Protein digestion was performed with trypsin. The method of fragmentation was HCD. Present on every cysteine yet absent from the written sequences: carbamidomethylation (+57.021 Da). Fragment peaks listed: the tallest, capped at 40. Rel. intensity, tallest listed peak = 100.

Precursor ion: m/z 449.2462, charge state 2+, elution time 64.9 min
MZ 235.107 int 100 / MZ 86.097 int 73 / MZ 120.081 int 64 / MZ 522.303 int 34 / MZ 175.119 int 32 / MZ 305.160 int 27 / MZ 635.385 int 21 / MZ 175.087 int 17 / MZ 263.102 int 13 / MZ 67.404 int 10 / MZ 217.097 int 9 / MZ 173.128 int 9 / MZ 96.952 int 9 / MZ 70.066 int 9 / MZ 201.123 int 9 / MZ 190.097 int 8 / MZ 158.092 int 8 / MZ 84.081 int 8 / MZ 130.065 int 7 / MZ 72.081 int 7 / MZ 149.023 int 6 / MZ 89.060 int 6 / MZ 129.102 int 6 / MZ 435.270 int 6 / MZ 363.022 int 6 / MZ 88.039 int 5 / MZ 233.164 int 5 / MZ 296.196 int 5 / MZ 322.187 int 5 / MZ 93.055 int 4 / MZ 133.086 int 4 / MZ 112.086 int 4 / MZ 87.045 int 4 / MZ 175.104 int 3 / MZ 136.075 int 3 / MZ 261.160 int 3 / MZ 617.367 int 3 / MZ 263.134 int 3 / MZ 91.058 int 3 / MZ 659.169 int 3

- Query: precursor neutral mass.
  896.478 Da, the result of (m/z minus 1.00728) times 2.

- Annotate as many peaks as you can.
  a2 (235.107), imm(L/I) (86.097), imm(F) (120.081), y4 (522.303), y1 (175.119), y2-NH3 (305.160), y5 (635.385), b2 (263.102), int LS-CO (173.128), int LS (201.123), y1-NH3 (158.092), y3 (435.270), a1 (88.039), int FL-CO (233.164), y2 (322.187), imm(R-NH3) (112.086), int FL (261.160)

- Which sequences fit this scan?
  DFLSIFR
Estimated confidence: 99%

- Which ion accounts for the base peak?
  At m/z 235.107: a2, corresponding to the first 2 residues (DF), charge 1+, minus CO.

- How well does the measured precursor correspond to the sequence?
  Using the theoretical m/z of 449.2451, one obtains an error of +2.5 ppm.

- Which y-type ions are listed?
  y1, y2, y3, y4 and y5.

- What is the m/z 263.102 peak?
  The ion at m/z 263.102 is b2, corresponding to the first 2 residues (DF), charge 1+.